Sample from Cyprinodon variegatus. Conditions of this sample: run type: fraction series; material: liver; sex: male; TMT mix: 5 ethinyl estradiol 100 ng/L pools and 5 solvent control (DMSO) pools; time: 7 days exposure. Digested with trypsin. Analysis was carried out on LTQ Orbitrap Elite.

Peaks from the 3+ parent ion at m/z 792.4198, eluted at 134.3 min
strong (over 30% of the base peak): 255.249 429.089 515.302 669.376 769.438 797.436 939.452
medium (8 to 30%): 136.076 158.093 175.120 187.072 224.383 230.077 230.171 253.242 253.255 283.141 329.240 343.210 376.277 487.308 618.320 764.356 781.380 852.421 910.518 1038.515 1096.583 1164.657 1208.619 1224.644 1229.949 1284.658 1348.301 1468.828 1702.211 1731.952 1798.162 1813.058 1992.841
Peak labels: 136.076 imm. Y, 158.093 y1-NH3+, 175.120 y1+, 187.072 internal GE, 230.171 whole tag, 283.141 internal PGQ, 329.240 b1+, 487.308 a3+, 515.302 b3+, 618.320 y6+, 669.376 b5+, 764.356 y7-NH3+, 769.438 a6+, 781.380 y7+, 797.436 b6+, 852.421 y8+, 910.518 b7+, 939.452 y9+, 1038.515 y10+, 1096.583 b9+, 1208.619 y12+, 1224.644 b11+
Top candidate: (+229.16)-VGEPGQIGEAGLVSAYGSGLER
Probability correct: 0.99
Other possibilities: none in contention
PTMs: a TMT 6/10/11-plex tag on the N-terminus
Molecular formula: C100[13C]4H168N27[15N]O35
Calculated mass: 2374.2331 Da
Intensity explained: 65%
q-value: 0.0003
Species: Cyprinodon variegatus
Residues whose order the peaks leave open: G2-E3, P4-G5, G8-E9, G17-E21